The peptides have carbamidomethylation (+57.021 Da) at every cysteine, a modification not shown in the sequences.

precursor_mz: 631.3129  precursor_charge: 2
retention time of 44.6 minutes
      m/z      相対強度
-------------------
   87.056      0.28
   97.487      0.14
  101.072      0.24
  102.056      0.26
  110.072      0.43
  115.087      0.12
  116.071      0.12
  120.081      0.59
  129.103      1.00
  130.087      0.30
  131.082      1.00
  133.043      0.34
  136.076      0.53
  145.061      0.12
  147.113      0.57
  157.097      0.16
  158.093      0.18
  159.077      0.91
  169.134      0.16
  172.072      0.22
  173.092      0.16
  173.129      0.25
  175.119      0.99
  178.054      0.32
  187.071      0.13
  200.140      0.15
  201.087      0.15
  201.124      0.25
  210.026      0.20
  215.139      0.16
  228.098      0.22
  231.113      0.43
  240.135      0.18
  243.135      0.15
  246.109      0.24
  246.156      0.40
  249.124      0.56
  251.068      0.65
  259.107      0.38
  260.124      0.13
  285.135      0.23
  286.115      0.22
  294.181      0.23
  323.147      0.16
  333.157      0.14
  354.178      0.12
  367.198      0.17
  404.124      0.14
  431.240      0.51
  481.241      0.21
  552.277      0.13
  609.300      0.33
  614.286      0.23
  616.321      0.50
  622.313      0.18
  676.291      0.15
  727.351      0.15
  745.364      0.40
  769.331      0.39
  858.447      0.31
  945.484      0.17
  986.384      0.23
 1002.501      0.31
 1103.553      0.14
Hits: {"SATGSLEGQHFK": "secure, 99%"}
Modifications: none | Measured neutral mass: 1260.611 Da | Peptide ends: one end was not made by the enzyme
Peak labels:
mz,ion
147.11,y1
294.18,y2
431.24,y3
616.32,y5
745.36,y6
858.45,y7
945.48,y8
1002.50,y9
1103.55,y10
552.28,y10(2+)
159.08,b2
260.12,b3
129.10,y1-H2O
130.09,y1-NH3
727.35,y6-H2O
131.08,a2
622.31,parent-H2O(2+)
228.10,TGS-H2O internal
246.11,TGS internal
323.15,GQH internal
101.07,immonium Q
102.06,immonium E
110.07,immonium H
120.08,immonium F

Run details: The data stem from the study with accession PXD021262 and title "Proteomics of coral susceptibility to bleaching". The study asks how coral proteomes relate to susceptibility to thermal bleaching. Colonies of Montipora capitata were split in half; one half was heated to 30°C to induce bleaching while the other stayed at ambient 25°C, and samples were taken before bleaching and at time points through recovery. Experimental condition: organism: Montipora capitata; material: coral tissue and skeletal matrix. Protease: trypsin. Acquisition: HCD on Q Exactive.